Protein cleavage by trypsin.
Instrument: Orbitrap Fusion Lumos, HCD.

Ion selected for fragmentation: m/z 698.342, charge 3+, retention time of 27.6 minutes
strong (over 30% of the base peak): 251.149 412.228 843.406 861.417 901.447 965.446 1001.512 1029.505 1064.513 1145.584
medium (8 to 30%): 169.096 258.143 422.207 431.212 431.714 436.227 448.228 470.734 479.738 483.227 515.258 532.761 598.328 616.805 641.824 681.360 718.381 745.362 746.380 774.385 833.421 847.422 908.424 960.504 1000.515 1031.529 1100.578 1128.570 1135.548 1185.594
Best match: YAGRPASASPAVGYM(+15.99)SVHQK [very high, 99%]
Calculated monoisotopic mass: 2092.0160 Da; Share of listed intensity explained: 81%; Bond coverage: 11 of 19; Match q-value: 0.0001; Order not fixed by the main ion series: Y1-G3, P5-A8, S16-V17, H18-K20
Assignments: {"169.096": "int. PA", "258.143": "y2-NH3", "412.228": "y3", "422.207": "b9-H2O 2+", "431.212": "b9 2+", "431.714": "b9 2+ 13C", "448.228": "b4", "470.734": "b10-H2O 2+", "479.738": "b10 2+", "483.227": "y8 2+", "515.258": "b11 2+", "532.761": "y9 2+", "598.328": "y5", "616.805": "y11 2+", "681.360": "y6-CH4SO", "745.362": "y6", "774.385": "b8", "833.421": "a9", "843.406": "b9-H2O", "861.417": "b9", "901.447": "y17 2+", "908.424": "y7", "965.446": "y8", "1000.515": "y9-CH4SO", "1001.512": "a11", "1029.505": "b11", "1064.513": "y9", "1100.578": "a12", "1128.570": "b12", "1135.548": "y10", "1185.594": "b13"}